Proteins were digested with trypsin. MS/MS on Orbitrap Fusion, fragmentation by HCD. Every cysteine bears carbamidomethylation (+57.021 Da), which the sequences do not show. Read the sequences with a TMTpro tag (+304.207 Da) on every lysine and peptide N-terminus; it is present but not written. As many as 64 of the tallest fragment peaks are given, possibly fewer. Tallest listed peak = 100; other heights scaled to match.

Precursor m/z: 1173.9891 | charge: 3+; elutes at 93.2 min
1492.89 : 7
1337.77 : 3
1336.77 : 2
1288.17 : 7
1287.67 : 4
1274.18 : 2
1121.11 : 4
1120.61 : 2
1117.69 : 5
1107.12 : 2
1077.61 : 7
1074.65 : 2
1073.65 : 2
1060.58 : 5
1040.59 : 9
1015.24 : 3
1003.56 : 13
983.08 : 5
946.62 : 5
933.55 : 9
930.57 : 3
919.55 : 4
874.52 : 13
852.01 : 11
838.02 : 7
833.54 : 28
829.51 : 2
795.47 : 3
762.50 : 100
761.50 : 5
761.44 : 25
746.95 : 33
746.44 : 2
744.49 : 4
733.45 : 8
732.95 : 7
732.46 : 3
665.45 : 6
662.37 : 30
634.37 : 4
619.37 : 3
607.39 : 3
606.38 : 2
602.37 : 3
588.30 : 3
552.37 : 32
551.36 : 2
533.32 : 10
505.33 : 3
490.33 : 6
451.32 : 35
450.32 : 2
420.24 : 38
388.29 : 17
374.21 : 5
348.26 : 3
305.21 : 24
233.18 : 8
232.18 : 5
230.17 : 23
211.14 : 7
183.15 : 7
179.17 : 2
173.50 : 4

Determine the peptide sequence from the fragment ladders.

Precursor: m/z 1173.9891; charge: 3+; neutral mass: 3518.945 Da.

Take water plus a proton (19.018) as the start and read the y series from the C-terminus:
y1 451.32: +432.30 = K(+304.21)
y2 552.37: +101.05 = T
y3 665.45: +113.08 = L/I
y4 762.50: +97.05 = P
y5 833.54: +71.04 = A
y6 946.62: +113.08 = L/I
y8 1117.69: +171.07 = a gap (could be G + N, in either order)
Last y ion to whole peptide (MH+): 2402.26 = residues left unassigned

b ions, from the N-terminus, starting at a proton (1.007):
b1 420.24: +419.23 = D with the terminal +304.21
b2 533.32: +113.08 = L/I
b3 662.37: +129.05 = E
b4 761.44: +99.07 = V
b5 874.52: +113.08 = L/I
b6 1003.56: +129.04 = E
b7 1060.58: +57.02 = G
b8 1492.89: +432.31 = K(+304.21)

From b 1492.89, y 1117.69 and the neutral mass: 910.38 = residues left unassigned

Result: DLEVLEGK(910.38 Da)(171.07 Da)LAPLTK, incomplete where a mass is shown. I and L are not distinguished.

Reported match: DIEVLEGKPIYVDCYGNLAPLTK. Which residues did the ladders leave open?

- PIYVDC(cam)Y: calculated 910.389, observed 910.38
- GN: calculated 171.064, observed 171.07
Calculated mass 3518.952 Da; observed 3518.945 Da.

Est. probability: 0.99
Fragment ions:
- 183.15: int. PI-CO
- 211.14: int. PI
- 305.21: whole tag
- 374.21: int. PIY
- 420.24: b1
- 451.32: y1
- 490.33: int. GK
- 505.33: a2
- 533.32: b2
- 552.37: y2
- 588.30: int. PIYVD
- 619.37: int. EGK
- 634.37: a3
- 662.37: b3
- 665.45: y3
- 732.46: int. LEGK
- 733.45: a4
- 744.49: y4-H2O
- 746.95: b8^2+
- 761.44: b4
- 762.50: y4
- 795.47: b9^2+
- 833.54: y5
- 852.01: b10^2+
- 874.52: b5
- 933.55: b11^2+
- 946.62: y6
- 983.08: b12^2+
- 1003.56: b6
- 1040.59: b13^2+
- 1060.58: b7
- 1117.69: y8
- 1120.61: b14^2+
- 1121.11: b14^2+ isotope
- 1287.67: b17^2+
- 1288.17: b17^2+ isotope
- 1492.89: b8